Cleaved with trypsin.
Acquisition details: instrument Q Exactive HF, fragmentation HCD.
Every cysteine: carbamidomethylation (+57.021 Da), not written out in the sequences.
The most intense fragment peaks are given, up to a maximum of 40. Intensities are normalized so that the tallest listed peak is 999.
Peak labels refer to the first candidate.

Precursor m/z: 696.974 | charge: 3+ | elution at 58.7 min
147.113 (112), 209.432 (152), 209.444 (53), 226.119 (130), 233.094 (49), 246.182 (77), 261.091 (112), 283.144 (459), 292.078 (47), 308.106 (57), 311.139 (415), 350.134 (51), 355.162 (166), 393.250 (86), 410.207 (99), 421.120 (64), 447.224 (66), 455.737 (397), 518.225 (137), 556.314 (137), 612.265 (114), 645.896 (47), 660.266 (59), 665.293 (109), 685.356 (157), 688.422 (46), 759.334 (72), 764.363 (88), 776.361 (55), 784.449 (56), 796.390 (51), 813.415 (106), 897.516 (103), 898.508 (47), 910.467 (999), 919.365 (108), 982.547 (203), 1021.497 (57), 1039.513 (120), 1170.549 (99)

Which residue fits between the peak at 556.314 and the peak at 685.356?
A residue mass of 129.043, that of glutamate (E), matches the observed gap of 129.042.

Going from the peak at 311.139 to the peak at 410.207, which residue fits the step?
gap=99.068; residue=valine (V); residue mass=99.068

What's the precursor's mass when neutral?
M = (m/z − 1.00728) × 3 = 2087.900 Da.

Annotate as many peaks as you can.
147.113: y1 +K, 246.182: y2 +V, 393.250: y3 +F, 556.314: y4 +Y, 685.356: y5 +E, 813.415: y6 +Q, 910.467: y7 +P, 455.737: y7²⁺, 1039.513: y8 +E, 1170.549: y9 +M, 311.139: b2 +YF, 410.207: b3 +V, 612.265: b5 +SD, 759.334: b6 +F, 919.365: b7 +C, 796.390: y6-NH3, 447.224: y7-NH3²⁺, 1021.497: y8-H2O, 283.144: a2, 226.119: int. PQ, 233.094: int. ME-CO, 261.091: int. ME, 292.078: int. CM, 308.106: int. FC, 350.134: int. SDF, 355.162: int. EPQ, 421.120: int. CME, 518.225: int. PQEY, 665.293: int. PQEYF, 764.363: int. PQEYFV

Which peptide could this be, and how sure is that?
YFVSDFCMEPQEYFVK
Probability correct: 0.99

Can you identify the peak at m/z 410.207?
The m/z 410.207 peak is b3, meaning the first 3 residues (YFV), charge 1+.

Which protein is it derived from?
Photosystem II extrinsic protein O (psbO, P10549), residues 67 to 82.

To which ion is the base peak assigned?
Ion y7 is the peak at m/z 910.467: the last 7 residues (PQEYFVK), charge 1+.

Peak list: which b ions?
b2, b3, b5, b6 and b7.